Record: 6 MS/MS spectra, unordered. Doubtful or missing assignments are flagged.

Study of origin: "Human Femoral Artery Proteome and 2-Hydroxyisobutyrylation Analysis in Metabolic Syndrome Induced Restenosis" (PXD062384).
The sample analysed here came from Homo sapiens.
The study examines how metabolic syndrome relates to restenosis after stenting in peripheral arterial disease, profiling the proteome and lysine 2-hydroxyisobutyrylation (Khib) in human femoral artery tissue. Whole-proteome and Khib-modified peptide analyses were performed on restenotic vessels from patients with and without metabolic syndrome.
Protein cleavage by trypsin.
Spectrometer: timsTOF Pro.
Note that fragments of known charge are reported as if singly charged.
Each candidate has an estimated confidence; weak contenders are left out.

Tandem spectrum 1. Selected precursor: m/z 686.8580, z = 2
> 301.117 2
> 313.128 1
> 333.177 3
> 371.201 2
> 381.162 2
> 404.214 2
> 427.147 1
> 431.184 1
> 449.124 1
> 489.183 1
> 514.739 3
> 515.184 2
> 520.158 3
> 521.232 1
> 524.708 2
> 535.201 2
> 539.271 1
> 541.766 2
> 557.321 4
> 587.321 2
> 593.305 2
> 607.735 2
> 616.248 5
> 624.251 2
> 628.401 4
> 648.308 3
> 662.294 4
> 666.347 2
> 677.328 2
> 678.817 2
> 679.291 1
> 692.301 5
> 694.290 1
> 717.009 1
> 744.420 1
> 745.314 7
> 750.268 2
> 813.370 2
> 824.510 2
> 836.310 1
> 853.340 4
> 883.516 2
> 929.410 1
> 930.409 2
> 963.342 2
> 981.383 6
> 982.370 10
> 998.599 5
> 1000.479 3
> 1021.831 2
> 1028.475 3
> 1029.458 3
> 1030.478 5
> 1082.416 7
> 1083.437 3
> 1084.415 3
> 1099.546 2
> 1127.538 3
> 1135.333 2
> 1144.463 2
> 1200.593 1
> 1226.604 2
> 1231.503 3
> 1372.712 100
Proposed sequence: SGDDVRN[Deamidated]PSVVVK 0.80
Peaks accounted for:
> 301.117 2 [none]
> 313.128 1 [none]
> 333.177 3 [none]
> 371.201 2 [none]
> 381.162 2 [none]
> 404.214 2 [none]
> 427.147 1 [none]
> 431.184 1 [none]
> 449.124 1 [none]
> 489.183 1 [none]
> 514.739 3 [b10++]
> 515.184 2 [none]
> 520.158 3 [none]
> 521.232 1 [none]
> 524.708 2 [none]
> 535.201 2 [none]
> 539.271 1 [none]
> 541.766 2 [none]
> 557.321 4 [y10++]
> 587.321 2 [none]
> 593.305 2 [none]
> 607.735 2 [none]
> 616.248 5 [none]
> 624.251 2 [none]
> 628.401 4 [y6]
> 648.308 3 [none]
> 662.294 4 [none]
> 666.347 2 [none]
> 677.328 2 [none]
> 678.817 2 [none]
> 679.291 1 [none]
> 692.301 5 [none]
> 694.290 1 [none]
> 717.009 1 [none]
> 744.420 1 [none]
> 745.314 7 [b7]
> 750.268 2 [none]
> 813.370 2 [none]
> 824.510 2 [none]
> 836.310 1 [none]
> 853.340 4 [none]
> 883.516 2 [none]
> 929.410 1 [b9]
> 930.409 2 [none]
> 963.342 2 [none]
> 981.383 6 [none]
> 982.370 10 [none]
> 998.599 5 [y9]
> 1000.479 3 [a10]
> 1021.831 2 [none]
> 1028.475 3 [b10]
> 1029.458 3 [none]
> 1030.478 5 [none]
> 1082.416 7 [none]
> 1083.437 3 [none]
> 1084.415 3 [none]
> 1099.546 2 [a11]
> 1127.538 3 [b11]
> 1135.333 2 [none]
> 1144.463 2 [none]
> 1200.593 1 [none]
> 1226.604 2 [b12]
> 1231.503 3 [none]
> 1372.712 100 [prec]

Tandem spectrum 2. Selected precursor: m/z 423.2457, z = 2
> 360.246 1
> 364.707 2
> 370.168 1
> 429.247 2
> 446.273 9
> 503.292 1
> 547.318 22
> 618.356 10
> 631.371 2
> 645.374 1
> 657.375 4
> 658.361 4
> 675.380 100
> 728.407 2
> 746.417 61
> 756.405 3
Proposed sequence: VAGATSIAR 0.99
Peaks accounted for:
> 360.246 1 [none]
> 364.707 2 [y8-H2O++]
> 370.168 1 [none]
> 429.247 2 [y4-NH3]
> 446.273 9 [y4]
> 503.292 1 [none]
> 547.318 22 [y5]
> 618.356 10 [y6]
> 631.371 2 [none]
> 645.374 1 [none]
> 657.375 4 [y7-H2O]
> 658.361 4 [none]
> 675.380 100 [y7]
> 728.407 2 [y8-H2O]
> 746.417 61 [y8]
> 756.405 3 [none]

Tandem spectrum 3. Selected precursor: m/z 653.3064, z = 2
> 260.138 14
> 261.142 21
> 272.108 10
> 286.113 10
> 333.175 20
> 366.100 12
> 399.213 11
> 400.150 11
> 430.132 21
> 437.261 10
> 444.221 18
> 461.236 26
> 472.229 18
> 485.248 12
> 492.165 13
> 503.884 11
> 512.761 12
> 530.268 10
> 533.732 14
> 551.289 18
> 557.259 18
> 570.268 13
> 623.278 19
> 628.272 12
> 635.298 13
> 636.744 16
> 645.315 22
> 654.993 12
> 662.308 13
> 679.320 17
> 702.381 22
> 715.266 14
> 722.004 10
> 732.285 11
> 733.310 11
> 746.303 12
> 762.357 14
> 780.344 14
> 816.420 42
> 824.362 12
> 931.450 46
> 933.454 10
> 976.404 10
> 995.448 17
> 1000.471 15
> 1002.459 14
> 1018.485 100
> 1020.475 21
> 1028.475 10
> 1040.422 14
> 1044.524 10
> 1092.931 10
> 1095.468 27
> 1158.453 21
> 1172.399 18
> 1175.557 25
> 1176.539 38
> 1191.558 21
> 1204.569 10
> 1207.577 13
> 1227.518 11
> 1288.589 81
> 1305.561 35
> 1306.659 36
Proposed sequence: [Delta:H(2)C(2)]-NFSDNQLQEGK 0.75
Peaks accounted for:
> 260.138 14 [a2]
> 261.142 21 [none]
> 272.108 10 [none]
> 286.113 10 [none]
> 333.175 20 [y3]
> 366.100 12 [none]
> 399.213 11 [none]
> 400.150 11 [none]
> 430.132 21 [none]
> 437.261 10 [none]
> 444.221 18 [none]
> 461.236 26 [y4]
> 472.229 18 [none]
> 485.248 12 [none]
> 492.165 13 [none]
> 503.884 11 [none]
> 512.761 12 [none]
> 530.268 10 [none]
> 533.732 14 [none]
> 551.289 18 [none]
> 557.259 18 [none]
> 570.268 13 [none]
> 623.278 19 [none]
> 628.272 12 [none]
> 635.298 13 [none]
> 636.744 16 [none]
> 645.315 22 [none]
> 654.993 12 [none]
> 662.308 13 [none]
> 679.320 17 [none]
> 702.381 22 [y6]
> 715.266 14 [b6-NH3]
> 722.004 10 [none]
> 732.285 11 [b6]
> 733.310 11 [none]
> 746.303 12 [none]
> 762.357 14 [none]
> 780.344 14 [none]
> 816.420 42 [y7]
> 824.362 12 [none]
> 931.450 46 [y8]
> 933.454 10 [none]
> 976.404 10 [none]
> 995.448 17 [none]
> 1000.471 15 [y9-H2O]
> 1002.459 14 [none]
> 1018.485 100 [y9]
> 1020.475 21 [none]
> 1028.475 10 [none]
> 1040.422 14 [none]
> 1044.524 10 [none]
> 1092.931 10 [none]
> 1095.468 27 [none]
> 1158.453 21 [none]
> 1172.399 18 [none]
> 1175.557 25 [none]
> 1176.539 38 [none]
> 1191.558 21 [none]
> 1204.569 10 [none]
> 1207.577 13 [none]
> 1227.518 11 [none]
> 1288.589 81 [none]
> 1305.561 35 [none]
> 1306.659 36 [none]

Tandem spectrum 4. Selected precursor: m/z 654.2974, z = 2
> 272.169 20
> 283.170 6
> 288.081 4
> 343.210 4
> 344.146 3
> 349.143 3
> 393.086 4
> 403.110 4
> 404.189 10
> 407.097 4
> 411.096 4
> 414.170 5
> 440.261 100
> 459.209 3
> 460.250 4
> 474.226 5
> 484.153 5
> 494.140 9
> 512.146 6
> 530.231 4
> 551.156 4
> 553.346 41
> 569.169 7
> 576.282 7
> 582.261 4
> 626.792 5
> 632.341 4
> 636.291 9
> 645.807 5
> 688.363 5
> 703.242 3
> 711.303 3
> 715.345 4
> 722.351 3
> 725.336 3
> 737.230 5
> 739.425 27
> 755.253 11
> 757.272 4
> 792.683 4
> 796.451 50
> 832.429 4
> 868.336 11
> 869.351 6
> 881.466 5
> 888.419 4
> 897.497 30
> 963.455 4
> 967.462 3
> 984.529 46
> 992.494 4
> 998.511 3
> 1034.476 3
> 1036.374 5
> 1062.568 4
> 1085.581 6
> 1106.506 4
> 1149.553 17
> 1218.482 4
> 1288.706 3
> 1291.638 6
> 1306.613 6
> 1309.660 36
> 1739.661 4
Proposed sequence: C[Cysteinyl]TSTGWIPAPR 0.90
Peaks accounted for:
> 272.169 20 [y2]
> 283.170 6 [none]
> 288.081 4 [none]
> 343.210 4 [y3]
> 344.146 3 [none]
> 349.143 3 [none]
> 393.086 4 [b3-H2O]
> 403.110 4 [none]
> 404.189 10 [none]
> 407.097 4 [none]
> 411.096 4 [b3]
> 414.170 5 [none]
> 440.261 100 [y4]
> 459.209 3 [none]
> 460.250 4 [none]
> 474.226 5 [none]
> 484.153 5 [a4]
> 494.140 9 [b4-H2O]
> 512.146 6 [b4]
> 530.231 4 [none]
> 551.156 4 [b5-H2O]
> 553.346 41 [y5]
> 569.169 7 [b5]
> 576.282 7 [none]
> 582.261 4 [none]
> 626.792 5 [none]
> 632.341 4 [none]
> 636.291 9 [none]
> 645.807 5 [none]
> 688.363 5 [none]
> 703.242 3 [none]
> 711.303 3 [none]
> 715.345 4 [none]
> 722.351 3 [none]
> 725.336 3 [none]
> 737.230 5 [b6-H2O]
> 739.425 27 [y6]
> 755.253 11 [b6]
> 757.272 4 [none]
> 792.683 4 [none]
> 796.451 50 [y7]
> 832.429 4 [none]
> 868.336 11 [b7]
> 869.351 6 [none]
> 881.466 5 [none]
> 888.419 4 [none]
> 897.497 30 [y8]
> 963.455 4 [none]
> 967.462 3 [none]
> 984.529 46 [y9]
> 992.494 4 [none]
> 998.511 3 [none]
> 1034.476 3 [none]
> 1036.374 5 [none]
> 1062.568 4 [none]
> 1085.581 6 [y10]
> 1106.506 4 [none]
> 1149.553 17 [none]
> 1218.482 4 [none]
> 1288.706 3 [none]
> 1291.638 6 [none]
> 1306.613 6 [none]
> 1309.660 36 [none]
> 1739.661 4 [none]

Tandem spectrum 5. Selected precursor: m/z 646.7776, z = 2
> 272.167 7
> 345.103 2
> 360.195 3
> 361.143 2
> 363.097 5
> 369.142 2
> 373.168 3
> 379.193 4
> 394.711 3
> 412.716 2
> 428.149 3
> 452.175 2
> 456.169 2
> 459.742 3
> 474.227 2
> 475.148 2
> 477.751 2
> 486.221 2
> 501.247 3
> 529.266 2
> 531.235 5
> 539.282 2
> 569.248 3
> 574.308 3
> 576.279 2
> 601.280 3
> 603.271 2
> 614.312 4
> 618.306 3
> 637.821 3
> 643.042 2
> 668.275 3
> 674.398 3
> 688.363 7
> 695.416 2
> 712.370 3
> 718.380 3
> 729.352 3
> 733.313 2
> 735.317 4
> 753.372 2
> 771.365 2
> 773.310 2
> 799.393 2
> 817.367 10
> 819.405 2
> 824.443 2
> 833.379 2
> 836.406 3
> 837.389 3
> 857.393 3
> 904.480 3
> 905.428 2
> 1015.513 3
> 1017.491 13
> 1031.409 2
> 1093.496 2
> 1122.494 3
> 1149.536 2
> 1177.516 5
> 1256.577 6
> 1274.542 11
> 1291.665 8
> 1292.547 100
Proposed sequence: DC[Carbamidomethyl]SLPYATESK, carrying a sodium ion in place of a proton (+21.982 Da) at an undetermined site 0.40
Peaks accounted for:
> 272.167 7 [none]
> 345.103 2 [none]
> 360.195 3 [none]
> 361.143 2 [none]
> 363.097 5 [b3]
> 369.142 2 [none]
> 373.168 3 [none]
> 379.193 4 [none]
> 394.711 3 [none]
> 412.716 2 [none]
> 428.149 3 [none]
> 452.175 2 [none]
> 456.169 2 [none]
> 459.742 3 [none]
> 474.227 2 [none]
> 475.148 2 [none]
> 477.751 2 [none]
> 486.221 2 [y4]
> 501.247 3 [none]
> 529.266 2 [none]
> 531.235 5 [none]
> 539.282 2 [none]
> 569.248 3 [none]
> 574.308 3 [none]
> 576.279 2 [none]
> 601.280 3 [none]
> 603.271 2 [none]
> 614.312 4 [none]
> 618.306 3 [none]
> 637.821 3 [none]
> 643.042 2 [none]
> 668.275 3 [none]
> 674.398 3 [none]
> 688.363 7 [none]
> 695.416 2 [none]
> 712.370 3 [none]
> 718.380 3 [none]
> 729.352 3 [none]
> 733.313 2 [none]
> 735.317 4 [none]
> 753.372 2 [none]
> 771.365 2 [none]
> 773.310 2 [none]
> 799.393 2 [none]
> 817.367 10 [y7]
> 819.405 2 [none]
> 824.443 2 [none]
> 833.379 2 [none]
> 836.406 3 [none]
> 837.389 3 [none]
> 857.393 3 [none]
> 904.480 3 [none]
> 905.428 2 [none]
> 1015.513 3 [none]
> 1017.491 13 [y9]
> 1031.409 2 [none]
> 1093.496 2 [none]
> 1122.494 3 [none]
> 1149.536 2 [none]
> 1177.516 5 [y10]
> 1256.577 6 [none]
> 1274.542 11 [none]
> 1291.665 8 [none]
> 1292.547 100 [prec]

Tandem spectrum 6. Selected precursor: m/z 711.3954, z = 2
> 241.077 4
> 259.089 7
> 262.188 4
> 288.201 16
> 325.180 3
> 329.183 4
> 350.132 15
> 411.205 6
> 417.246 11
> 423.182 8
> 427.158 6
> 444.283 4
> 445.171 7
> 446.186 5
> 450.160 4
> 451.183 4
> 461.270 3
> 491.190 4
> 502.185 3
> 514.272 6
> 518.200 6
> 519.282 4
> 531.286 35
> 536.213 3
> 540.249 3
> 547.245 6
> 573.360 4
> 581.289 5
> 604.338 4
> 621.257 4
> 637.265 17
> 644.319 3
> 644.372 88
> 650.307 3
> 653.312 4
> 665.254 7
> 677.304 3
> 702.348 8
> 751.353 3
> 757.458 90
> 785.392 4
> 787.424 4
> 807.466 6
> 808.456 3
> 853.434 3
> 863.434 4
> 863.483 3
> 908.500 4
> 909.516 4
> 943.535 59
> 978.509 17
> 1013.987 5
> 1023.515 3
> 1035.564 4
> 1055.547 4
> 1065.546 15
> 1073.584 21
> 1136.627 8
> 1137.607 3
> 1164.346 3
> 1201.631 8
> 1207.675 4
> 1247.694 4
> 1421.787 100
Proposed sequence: TLADLTLLDSPIK with a sodium ion in place of a proton (+21.982 Da) (unlocalised) 0.40
Peaks accounted for:
> 241.077 4 [none]
> 259.089 7 [none]
> 262.188 4 [none]
> 288.201 16 [none]
> 325.180 3 [none]
> 329.183 4 [none]
> 350.132 15 [none]
> 411.205 6 [none]
> 417.246 11 [none]
> 423.182 8 [none]
> 427.158 6 [none]
> 444.283 4 [y4]
> 445.171 7 [none]
> 446.186 5 [none]
> 450.160 4 [none]
> 451.183 4 [none]
> 461.270 3 [none]
> 491.190 4 [none]
> 502.185 3 [none]
> 514.272 6 [none]
> 518.200 6 [none]
> 519.282 4 [none]
> 531.286 35 [none]
> 536.213 3 [none]
> 540.249 3 [none]
> 547.245 6 [none]
> 573.360 4 [none]
> 581.289 5 [y5]
> 604.338 4 [y11++]
> 621.257 4 [none]
> 637.265 17 [none]
> 644.319 3 [none]
> 644.372 88 [none]
> 650.307 3 [none]
> 653.312 4 [none]
> 665.254 7 [none]
> 677.304 3 [none]
> 702.348 8 [none]
> 751.353 3 [none]
> 757.458 90 [none]
> 785.392 4 [none]
> 787.424 4 [none]
> 807.466 6 [y7]
> 808.456 3 [none]
> 853.434 3 [none]
> 863.434 4 [none]
> 863.483 3 [none]
> 908.500 4 [y8]
> 909.516 4 [none]
> 943.535 59 [none]
> 978.509 17 [b9]
> 1013.987 5 [none]
> 1023.515 3 [none]
> 1035.564 4 [none]
> 1055.547 4 [none]
> 1065.546 15 [b10]
> 1073.584 21 [none]
> 1136.627 8 [y10]
> 1137.607 3 [none]
> 1164.346 3 [none]
> 1201.631 8 [none]
> 1207.675 4 [y11]
> 1247.694 4 [none]
> 1421.787 100 [prec]